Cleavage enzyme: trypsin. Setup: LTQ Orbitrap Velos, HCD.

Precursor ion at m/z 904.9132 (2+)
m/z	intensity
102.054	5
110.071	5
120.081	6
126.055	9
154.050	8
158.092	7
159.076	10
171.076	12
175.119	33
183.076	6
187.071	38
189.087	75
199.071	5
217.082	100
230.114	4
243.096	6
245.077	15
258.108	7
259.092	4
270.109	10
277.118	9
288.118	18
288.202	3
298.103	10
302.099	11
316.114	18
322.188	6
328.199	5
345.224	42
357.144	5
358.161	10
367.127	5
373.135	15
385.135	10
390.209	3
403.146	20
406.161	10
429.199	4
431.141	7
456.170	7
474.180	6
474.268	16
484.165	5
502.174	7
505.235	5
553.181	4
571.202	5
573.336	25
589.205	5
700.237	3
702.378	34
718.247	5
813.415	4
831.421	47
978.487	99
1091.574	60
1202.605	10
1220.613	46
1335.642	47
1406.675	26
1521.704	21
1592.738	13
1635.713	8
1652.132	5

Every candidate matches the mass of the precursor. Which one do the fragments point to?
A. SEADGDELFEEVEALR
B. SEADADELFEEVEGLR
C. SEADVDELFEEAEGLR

Best fit: B
The number of matched b and y ions is 8 for A, 20 for B and 10 for C.

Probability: 99%
Marked peaks:
217.082	b2
978.487	y8
189.087	a2
1091.574	y9
831.421	y7
1335.642	y11
1220.613	y10
345.224	y3
187.071	int(AD)
702.378	y6
175.119	y1
1406.675	y12
573.336	y5
1521.704	y13
403.146	b4
288.118	b3
316.114	int(EAD)
474.268	y4
245.077	int(DE)
373.135	int(ADAD)
1592.738	y14
302.099	int(DAD)
406.161	int(FEE)
298.103	int(EAD-H2O)
159.076	int(AD-CO)
358.161	int(DEL)
270.109	b3-H2O
385.135	b4-H2O
1202.605	y10-H2O
277.118	int(FE)
258.108	int(ADA)
456.170	b5-H2O
431.141	int(DADE)
158.092	y1-NH3
474.180	b5
120.081	F immonium
571.202	b6-H2O
328.199	y3-NH3
589.205	b6
199.071	b2-H2O
718.247	b7
102.054	E immonium
429.199	int(ADEL)
259.092	int(EE)
813.415	y7-H2O
700.237	b7-H2O
288.202	y2